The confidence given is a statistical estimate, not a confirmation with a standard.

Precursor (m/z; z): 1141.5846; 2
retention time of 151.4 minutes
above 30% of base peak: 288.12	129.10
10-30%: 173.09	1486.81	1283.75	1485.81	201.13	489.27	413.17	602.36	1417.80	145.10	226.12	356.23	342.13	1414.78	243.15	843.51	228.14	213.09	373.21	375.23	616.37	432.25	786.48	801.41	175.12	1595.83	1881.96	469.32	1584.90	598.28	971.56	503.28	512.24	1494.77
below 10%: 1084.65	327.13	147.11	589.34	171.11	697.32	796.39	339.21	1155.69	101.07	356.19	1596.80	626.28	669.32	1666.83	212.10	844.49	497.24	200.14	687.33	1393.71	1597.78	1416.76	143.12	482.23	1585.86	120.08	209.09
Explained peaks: b3 (288.12) | b2 (173.09) | y4 (489.27) | y5 (602.36) | a2 (145.10) | int INK (356.23) | int IGG (228.14) | y3 (375.23) | y7 (786.48) | y14 (1595.83) | y18 (1881.96) | int IINK (469.32) | b7-H2O (598.28) | y13 (1494.77) | b8-H2O (669.32) | y15 (1666.83) | b6-H2O (497.24) | b8 (687.33) | y12 (1393.71) | Imm-F (120.08)
Call: TADIGGTATTTEFTEAIINKLD
Estimated confidence: firm, 99%
Modified residues: none
Molecular formula: C98H160N24O38
Precursor error: +9.7 ppm
Measured neutral mass: 2281.155 Da

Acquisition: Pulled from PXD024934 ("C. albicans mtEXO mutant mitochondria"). Taxon: Candida albicans. The sample: material: isolated mitochondria; extract: FASP trypsin digest. The protein sample was treated with trypsin for digestion. The fragmentation method was HCD, and the measurements were made on LTQ Orbitrap Elite.